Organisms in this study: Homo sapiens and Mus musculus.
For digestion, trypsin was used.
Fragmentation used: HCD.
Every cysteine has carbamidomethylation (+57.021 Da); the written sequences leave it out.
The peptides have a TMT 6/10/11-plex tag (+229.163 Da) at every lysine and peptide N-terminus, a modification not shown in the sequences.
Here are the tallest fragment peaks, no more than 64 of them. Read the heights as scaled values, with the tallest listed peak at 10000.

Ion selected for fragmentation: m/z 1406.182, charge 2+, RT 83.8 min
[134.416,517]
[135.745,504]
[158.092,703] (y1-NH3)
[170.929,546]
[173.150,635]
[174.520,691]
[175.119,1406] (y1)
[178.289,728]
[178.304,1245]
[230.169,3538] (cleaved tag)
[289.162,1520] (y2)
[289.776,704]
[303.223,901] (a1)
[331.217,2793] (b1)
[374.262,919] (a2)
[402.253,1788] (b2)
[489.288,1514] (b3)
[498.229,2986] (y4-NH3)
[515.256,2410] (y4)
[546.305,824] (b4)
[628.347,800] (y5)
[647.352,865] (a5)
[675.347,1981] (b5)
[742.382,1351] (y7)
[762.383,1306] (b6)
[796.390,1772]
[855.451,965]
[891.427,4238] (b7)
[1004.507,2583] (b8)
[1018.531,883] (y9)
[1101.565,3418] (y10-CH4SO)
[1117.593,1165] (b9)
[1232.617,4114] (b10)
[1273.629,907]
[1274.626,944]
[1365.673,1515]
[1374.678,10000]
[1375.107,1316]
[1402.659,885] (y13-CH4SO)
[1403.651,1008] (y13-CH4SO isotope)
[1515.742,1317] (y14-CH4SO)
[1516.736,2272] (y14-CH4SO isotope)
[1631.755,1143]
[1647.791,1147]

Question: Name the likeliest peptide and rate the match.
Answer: TASGESEILDLEGDM[Oxidation]YLGGLPENR (confidence 0.99)

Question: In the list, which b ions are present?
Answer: b1, b2, b3, b4, b5, b6, b7, b8, b9 and b10.

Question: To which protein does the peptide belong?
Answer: Neurexin-3 (NRXN3, Q9Y4C0, Homo sapiens), residues 566 to 589; it is shared, with other genes numbering 2.

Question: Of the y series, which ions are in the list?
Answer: y1, y2, y4, y5, y7 and y9.